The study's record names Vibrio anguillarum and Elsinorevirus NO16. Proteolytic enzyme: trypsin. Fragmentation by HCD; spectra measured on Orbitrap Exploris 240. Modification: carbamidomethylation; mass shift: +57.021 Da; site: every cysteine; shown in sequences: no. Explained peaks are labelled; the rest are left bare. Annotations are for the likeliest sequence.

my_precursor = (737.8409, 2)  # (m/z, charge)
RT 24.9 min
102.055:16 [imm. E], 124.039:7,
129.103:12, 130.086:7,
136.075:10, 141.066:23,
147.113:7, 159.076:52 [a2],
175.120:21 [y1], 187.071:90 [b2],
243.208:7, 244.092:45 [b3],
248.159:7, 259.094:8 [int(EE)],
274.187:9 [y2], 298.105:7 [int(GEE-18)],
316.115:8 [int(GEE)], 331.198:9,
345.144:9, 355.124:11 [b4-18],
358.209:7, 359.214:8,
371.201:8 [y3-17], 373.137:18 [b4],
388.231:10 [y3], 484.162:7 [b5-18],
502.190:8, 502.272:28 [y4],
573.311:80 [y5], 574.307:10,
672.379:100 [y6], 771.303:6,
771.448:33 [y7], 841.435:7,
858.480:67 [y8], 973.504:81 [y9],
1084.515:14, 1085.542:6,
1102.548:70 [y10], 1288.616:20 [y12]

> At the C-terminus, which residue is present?
Arginine, symbol R.

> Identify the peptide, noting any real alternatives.
N(deam)AGEEDSVVANNVR - almost certain

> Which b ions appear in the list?
b2, b3 and b4.

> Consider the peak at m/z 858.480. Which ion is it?
The m/z 858.480 peak is y8, meaning the last 8 residues (SVVANNVR), charge 1+.